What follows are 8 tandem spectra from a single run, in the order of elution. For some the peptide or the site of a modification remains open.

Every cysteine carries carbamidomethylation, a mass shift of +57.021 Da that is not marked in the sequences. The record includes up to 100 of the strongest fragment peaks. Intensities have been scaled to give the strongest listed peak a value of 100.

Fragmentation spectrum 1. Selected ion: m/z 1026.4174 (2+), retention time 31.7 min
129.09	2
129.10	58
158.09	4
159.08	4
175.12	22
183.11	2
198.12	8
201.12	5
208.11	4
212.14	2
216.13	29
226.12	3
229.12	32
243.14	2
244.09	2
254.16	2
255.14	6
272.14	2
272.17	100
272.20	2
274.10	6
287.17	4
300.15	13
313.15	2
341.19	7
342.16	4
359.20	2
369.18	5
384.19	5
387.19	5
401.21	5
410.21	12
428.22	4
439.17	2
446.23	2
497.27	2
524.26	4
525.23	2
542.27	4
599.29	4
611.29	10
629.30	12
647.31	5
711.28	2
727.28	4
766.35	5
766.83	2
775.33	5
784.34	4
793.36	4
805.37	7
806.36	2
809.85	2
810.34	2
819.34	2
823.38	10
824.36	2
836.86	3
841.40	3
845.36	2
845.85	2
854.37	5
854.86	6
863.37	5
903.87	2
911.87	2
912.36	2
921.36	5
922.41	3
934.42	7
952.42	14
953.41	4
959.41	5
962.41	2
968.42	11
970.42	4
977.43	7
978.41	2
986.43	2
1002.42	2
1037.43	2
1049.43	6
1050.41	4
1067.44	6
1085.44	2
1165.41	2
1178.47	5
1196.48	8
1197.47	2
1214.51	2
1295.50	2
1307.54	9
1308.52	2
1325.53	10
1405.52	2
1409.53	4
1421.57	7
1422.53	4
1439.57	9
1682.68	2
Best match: IDASKNEEDEGHSNSS(+79.97)PR (prob. 0.95)
Modifications: phosphorylation on S16; Formula: C77H123N26O38P; Matched intensity: 59%; Order not fixed by the main ion series: I1-D2, K5-D9, G11-H12, S13-S15
Interpreted peaks: 272.17 = y2, 229.12 = b2, 216.13 = int SK, 175.12 = y1, 952.42 = y9-H3PO4, 300.15 = b3, 629.30 = y6-H3PO4, 1325.53 = y12-H3PO4, 823.38 = y8-H3PO4, 1439.57 = y13-H3PO4, 1307.54 = b12-H2O, 1196.48 = y11-H3PO4, 198.12 = int SK-H2O, 341.19 = y3-H3PO4, 977.43 = p-H3PO4²⁺, 255.14 = y2-NH3, 274.10 = int DAS, 1067.44 = y10-H3PO4, 369.18 = b4-H2O, 201.12 = a2, 401.21 = int ASKN, 921.36 = y8, 387.19 = b4, 863.37 = y16-H3PO4²⁺, 159.08 = int AS, 784.34 = y14-H3PO4²⁺, 287.17 = int ASK, 542.27 = y5-H3PO4, 428.22 = y4-H3PO4, 1050.41 = y9, 727.28 = y6, 158.09 = y1-NH3, 1682.68 = b16-H3PO4, 243.14 = int KN, 912.36 = y16²⁺, 439.17 = y3, 254.16 = y2-H2O, 244.09 = int NE, 497.27 = b5-H2O

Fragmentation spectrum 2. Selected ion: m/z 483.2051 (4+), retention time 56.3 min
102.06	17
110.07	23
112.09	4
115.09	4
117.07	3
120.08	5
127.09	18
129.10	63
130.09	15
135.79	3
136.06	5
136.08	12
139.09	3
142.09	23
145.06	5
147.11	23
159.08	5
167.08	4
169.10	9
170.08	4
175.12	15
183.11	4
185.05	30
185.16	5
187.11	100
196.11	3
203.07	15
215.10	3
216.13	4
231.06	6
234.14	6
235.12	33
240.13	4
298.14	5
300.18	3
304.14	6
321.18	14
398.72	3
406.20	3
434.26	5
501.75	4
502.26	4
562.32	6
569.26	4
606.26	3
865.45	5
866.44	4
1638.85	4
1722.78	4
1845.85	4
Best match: DVDDGSGSPHS(+79.97)PHQLSSK (prob. 0.90); or DVDDGSGS(+79.97)PHSPHQLSSK (prob. 0.05)
Modifications: phosphorylation on S11; Formula: C75H117N24O34P; Matched intensity: 49%; Order not fixed by the main ion series: D1-V2, D3-S11, P12-H13
Interpreted peaks, taking the likeliest candidate: 187.11 = a2, 129.10 = y1-H2O, 147.11 = y1, 110.07 = Imm-H, 130.09 = y1-NH3, 321.18 = y3, 234.14 = y2, 562.32 = y5, 865.45 = y8-H3PO4, 434.26 = y4, 216.13 = y2-H2O, 398.72 = y7²⁺, 215.10 = b2

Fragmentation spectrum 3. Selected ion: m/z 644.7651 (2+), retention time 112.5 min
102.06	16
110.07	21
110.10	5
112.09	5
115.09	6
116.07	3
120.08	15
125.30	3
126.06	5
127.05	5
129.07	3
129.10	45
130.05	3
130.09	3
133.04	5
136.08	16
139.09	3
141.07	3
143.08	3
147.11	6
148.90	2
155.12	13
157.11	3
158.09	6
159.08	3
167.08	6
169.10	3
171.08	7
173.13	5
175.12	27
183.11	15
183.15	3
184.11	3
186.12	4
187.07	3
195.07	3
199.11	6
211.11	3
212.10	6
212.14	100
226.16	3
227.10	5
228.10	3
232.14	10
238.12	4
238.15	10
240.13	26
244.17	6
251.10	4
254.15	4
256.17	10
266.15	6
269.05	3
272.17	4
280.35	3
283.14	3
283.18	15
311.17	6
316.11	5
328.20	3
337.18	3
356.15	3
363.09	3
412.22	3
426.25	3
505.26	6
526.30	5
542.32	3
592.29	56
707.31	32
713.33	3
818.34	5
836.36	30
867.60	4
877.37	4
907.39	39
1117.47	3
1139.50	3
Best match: TS(+79.97)LAEDSCLGR (prob. 0.90); or T(+79.97)SLAEDSCLGR (prob. 0.05)
Modifications: phosphorylation on S2; Formula: C47H82N15O23PS; Matched intensity: 35%; Order not fixed by the main ion series: T1-S2, C8-L9
Interpreted peaks, taking the likeliest candidate: 592.29 = y5, 907.39 = y8, 707.31 = y6, 836.36 = y7, 175.12 = y1, 102.06 = Imm-E, 232.14 = y2, 171.08 = b2-H3PO4, 505.26 = y4, 158.09 = y1-NH3, 133.04 = Imm-C(cam), 112.09 = Imm-R-NH3, 316.11 = int AED, 818.34 = y7-H2O, 269.05 = b2, 328.20 = y3-NH3, 157.11 = y1-H2O

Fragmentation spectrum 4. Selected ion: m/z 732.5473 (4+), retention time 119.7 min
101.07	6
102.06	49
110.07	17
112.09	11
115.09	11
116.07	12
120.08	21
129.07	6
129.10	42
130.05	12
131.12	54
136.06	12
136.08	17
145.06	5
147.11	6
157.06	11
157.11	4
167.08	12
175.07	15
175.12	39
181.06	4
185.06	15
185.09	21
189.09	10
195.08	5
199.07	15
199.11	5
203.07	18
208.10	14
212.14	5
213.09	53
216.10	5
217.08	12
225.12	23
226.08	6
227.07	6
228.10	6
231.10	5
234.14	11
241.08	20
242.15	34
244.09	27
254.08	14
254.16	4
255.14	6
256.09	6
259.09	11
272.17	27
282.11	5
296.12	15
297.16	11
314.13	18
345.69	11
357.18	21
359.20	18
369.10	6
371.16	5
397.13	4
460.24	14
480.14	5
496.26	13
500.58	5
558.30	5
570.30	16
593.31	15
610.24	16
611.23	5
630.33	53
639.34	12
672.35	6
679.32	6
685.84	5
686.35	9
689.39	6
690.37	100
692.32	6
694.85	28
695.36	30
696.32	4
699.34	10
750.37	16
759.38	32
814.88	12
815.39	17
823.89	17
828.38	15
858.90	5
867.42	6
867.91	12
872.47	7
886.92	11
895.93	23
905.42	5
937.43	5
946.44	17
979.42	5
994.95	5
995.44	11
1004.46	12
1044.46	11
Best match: LQDSS(+79.97)DPDTGSEEEGSSRLS(+79.97)PPHSPR (prob. 0.45); or LQDS(+79.97)SDPDTGSEEEGSSRLS(+79.97)PPHSPR (prob. 0.35); or LQDSS(+79.97)DPDTGSEEEGSS(+79.97)RLSPPHSPR (prob. 0.05)
Interpreted peaks, taking the likeliest candidate: 690.37 = y6, 630.33 = y12-H3PO4²⁺, 102.06 = Imm-E, 175.12 = y1, 242.15 = b2, 695.36 = y13-H3PO4²⁺ isotope, 694.85 = y13-H3PO4²⁺, 272.17 = y2, 225.12 = b2-NH3, 895.93 = y17-H3PO4²⁺, 357.18 = b3, 359.20 = y3, 314.13 = int PDT, 110.07 = Imm-H, 946.44 = y18-H3PO4²⁺, 823.89 = y15-H3PO4²⁺, 296.12 = int PDT-H2O, 593.31 = y5, 496.26 = y4, 867.91 = y16-H3PO4²⁺ isotope, 345.69 = y6²⁺, 297.16 = y5²⁺, 112.09 = Imm-R-NH3, 995.44 = y18²⁺, 872.47 = y8-H3PO4, 101.07 = Imm-Q, 867.42 = y16-H3PO4²⁺, 255.14 = y2-NH3, 679.32 = y12²⁺, 672.35 = y6-H2O, 371.16 = int PDTG, 558.30 = y10-H3PO4²⁺, 157.11 = y1-H2O, 254.16 = y2-H2O

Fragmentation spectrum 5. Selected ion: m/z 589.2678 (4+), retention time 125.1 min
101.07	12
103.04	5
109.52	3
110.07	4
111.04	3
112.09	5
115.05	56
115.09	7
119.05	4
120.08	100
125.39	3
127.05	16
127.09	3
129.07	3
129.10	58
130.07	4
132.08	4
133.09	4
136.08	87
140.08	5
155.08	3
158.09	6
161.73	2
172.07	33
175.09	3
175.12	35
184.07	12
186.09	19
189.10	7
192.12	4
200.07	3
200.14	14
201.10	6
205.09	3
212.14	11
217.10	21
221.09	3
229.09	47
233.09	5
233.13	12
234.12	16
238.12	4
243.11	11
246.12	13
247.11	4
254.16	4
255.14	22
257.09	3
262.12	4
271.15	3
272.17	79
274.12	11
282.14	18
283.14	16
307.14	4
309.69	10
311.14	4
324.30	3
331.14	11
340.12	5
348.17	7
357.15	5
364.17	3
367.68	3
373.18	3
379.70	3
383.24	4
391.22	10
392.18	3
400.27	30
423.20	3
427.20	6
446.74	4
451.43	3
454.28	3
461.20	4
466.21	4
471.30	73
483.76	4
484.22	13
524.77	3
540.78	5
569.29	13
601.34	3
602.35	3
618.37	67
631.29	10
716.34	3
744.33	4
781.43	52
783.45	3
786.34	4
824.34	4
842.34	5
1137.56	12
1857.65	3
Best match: GGNFGGRSS(+79.97)GPYGGGGQYFAKPR (prob. 0.60); or GGNFGGRS(+79.97)SGPYGGGGQYFAKPR (prob. 0.35)
Interpreted peaks, taking the likeliest candidate: 120.08 = Imm-F, 136.08 = Imm-Y, 272.17 = y2, 471.30 = y4, 618.37 = y5, 115.05 = b2, 781.43 = y6, 229.09 = b3, 175.12 = y1, 172.07 = int GN, 400.27 = y3, 255.14 = y2-NH3, 186.09 = int GQ, 234.12 = int NF-CO, 283.14 = int YF-CO, 200.14 = int AK, 569.29 = y11²⁺, 101.07 = Imm-Q, 243.11 = int GGQ, 309.69 = y5²⁺, 391.22 = y6²⁺, 158.09 = y1-NH3, 201.10 = a3, 112.09 = Imm-R-NH3, 540.78 = y10²⁺, 483.76 = y8²⁺, 311.14 = int YF, 446.74 = y7-NH3²⁺, 262.12 = int NF, 383.24 = y3-NH3, 254.16 = y2-H2O, 192.12 = y3-NH3²⁺, 454.28 = y4-NH3, 127.09 = int GP-CO, 221.09 = int YG, 155.08 = int GP, 271.15 = int GGR, 205.09 = int FG

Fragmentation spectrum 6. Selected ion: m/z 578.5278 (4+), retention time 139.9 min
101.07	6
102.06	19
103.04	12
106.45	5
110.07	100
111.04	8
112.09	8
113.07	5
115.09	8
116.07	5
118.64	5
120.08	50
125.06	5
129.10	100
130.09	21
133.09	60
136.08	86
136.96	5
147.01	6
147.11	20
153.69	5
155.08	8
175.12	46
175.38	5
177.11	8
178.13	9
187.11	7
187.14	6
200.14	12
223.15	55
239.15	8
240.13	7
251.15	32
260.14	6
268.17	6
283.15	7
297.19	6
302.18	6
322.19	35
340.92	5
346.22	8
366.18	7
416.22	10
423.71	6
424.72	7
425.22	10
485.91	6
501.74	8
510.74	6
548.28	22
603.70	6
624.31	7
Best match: HIIKEY(+79.97)AENIGDGRSPEFR (prob. 0.90)
Modifications: phosphorylation on Y6; Formula: C98H152N29O34P; Matched intensity: 54%; Order not fixed by the main ion series: H1-I2, I3-E8, N9-I10, G11-D12, G13-S15, P16-E17
Interpreted peaks: 110.07 = Imm-H, 136.08 = Imm-Y, 223.15 = a2, 120.08 = Imm-F, 175.12 = y1, 322.19 = y2, 251.15 = b2, 548.28 = y4, 102.06 = Imm-E, 112.09 = Imm-R-NH3, 346.22 = b3-H2O, 501.74 = y9-H2O²⁺, 624.31 = y11²⁺, 424.72 = y7²⁺, 302.18 = b5-H2O²⁺, 510.74 = y9²⁺

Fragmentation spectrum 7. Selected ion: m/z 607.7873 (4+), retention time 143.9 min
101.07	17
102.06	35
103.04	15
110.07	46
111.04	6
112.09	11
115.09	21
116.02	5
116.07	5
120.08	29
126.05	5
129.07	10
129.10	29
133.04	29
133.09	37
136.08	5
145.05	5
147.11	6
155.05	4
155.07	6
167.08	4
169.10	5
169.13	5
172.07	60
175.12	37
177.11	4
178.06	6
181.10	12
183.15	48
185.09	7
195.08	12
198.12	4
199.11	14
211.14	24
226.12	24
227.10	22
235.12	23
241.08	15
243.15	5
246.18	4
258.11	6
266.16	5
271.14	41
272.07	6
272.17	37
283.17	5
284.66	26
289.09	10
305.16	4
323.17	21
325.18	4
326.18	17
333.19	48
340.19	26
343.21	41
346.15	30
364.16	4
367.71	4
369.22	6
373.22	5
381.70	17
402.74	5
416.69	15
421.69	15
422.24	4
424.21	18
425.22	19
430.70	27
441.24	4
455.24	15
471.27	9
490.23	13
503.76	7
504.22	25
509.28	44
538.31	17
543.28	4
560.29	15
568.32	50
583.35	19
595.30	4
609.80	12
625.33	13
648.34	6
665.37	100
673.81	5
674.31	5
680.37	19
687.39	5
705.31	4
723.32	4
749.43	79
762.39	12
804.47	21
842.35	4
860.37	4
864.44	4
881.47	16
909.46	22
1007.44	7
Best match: RANT(+79.97)LSHFPIECQEPPQPAR (prob. 0.98)
Modifications: phosphorylation on T4; Formula: C101H159N32O34PS; Matched intensity: 45%; Order not fixed by the main ion series: R1-S6, P9-E11, C12-E14, P18-A19
Interpreted peaks: 665.37 = y6, 568.32 = y5, 333.19 = y6²⁺, 110.07 = Imm-H, 343.21 = y3, 175.12 = y1, 102.06 = Imm-E, 133.04 = Imm-C(cam), 120.08 = Imm-F, 430.70 = b7²⁺, 284.66 = y5²⁺, 340.19 = int PIE, 504.22 = b8²⁺, 909.46 = b8-H3PO4, 323.17 = int PPQ, 425.22 = b4-H3PO4, 101.07 = Imm-Q, 326.18 = y3-NH3, 538.31 = b5-H3PO4, 381.70 = b7-H3PO4²⁺, 455.24 = b8-H3PO4²⁺, 421.69 = b7-H2O²⁺, 625.33 = b6-H3PO4, 762.39 = b7-H3PO4, 112.09 = Imm-R-NH3, 471.27 = y4, 503.76 = b9-H3PO4²⁺, 1007.44 = b8, 648.34 = y6-NH3, 674.31 = b11²⁺ isotope, 673.81 = b11²⁺, 705.31 = b6-H2O, 842.35 = b7-H2O, 860.37 = b7, 723.32 = b6

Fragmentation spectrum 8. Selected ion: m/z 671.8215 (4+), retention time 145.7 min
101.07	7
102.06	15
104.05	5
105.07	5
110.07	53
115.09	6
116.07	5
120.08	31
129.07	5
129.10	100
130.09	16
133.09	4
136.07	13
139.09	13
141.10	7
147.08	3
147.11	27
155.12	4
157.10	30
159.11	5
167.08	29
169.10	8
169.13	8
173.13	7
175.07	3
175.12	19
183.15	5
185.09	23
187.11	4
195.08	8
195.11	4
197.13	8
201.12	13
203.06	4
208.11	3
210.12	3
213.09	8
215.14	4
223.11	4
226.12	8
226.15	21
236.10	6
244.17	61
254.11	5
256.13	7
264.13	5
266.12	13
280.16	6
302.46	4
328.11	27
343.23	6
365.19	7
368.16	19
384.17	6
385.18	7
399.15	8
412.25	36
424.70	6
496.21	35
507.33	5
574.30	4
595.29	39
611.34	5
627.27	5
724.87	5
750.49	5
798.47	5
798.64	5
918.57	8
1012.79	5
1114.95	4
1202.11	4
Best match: TEHQVPSS(+79.97)VSSPDDAMVSPLKPAPK (prob. 0.25); or TEHQVPSSVSSPDDAMVS(+79.97)PLKPAPK (prob. 0.25); or TEHQVPS(+79.97)SVSSPDDAMVSPLKPAPK (prob. 0.25); or TEHQVPSSVSS(+79.97)PDDAMVSPLKPAPK (prob. 0.10); or anything else (prob. 0.15)
Interpreted peaks, taking the likeliest candidate: 129.10 = y1-H2O, 244.17 = y2, 110.07 = Imm-H, 595.29 = b5, 412.25 = y4, 496.21 = b4, 328.11 = int PDD, 147.11 = y1, 226.15 = y2-H2O, 368.16 = b3, 130.09 = y1-NH3, 102.06 = Imm-E, 399.15 = int PDDA, 213.09 = b2-H2O, 918.57 = y9-H2O, 101.07 = Imm-Q, 365.19 = int HQV, 424.70 = b8-H3PO4²⁺, 507.33 = int PLKPA, 724.87 = y14-NH3²⁺, 750.49 = y7, 104.05 = Imm-M

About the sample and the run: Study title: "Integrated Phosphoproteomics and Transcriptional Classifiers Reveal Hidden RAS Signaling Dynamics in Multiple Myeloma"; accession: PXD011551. Taxonomy: Homo sapiens. Conditions of this sample: health: multiple myeloma; strain: MM.1S; extract: phosphopeptide enrichment (Fe3+-IMAC). Protease for the digest: trypsin. Which instrument and fragmentation? Q Exactive Plus and HCD.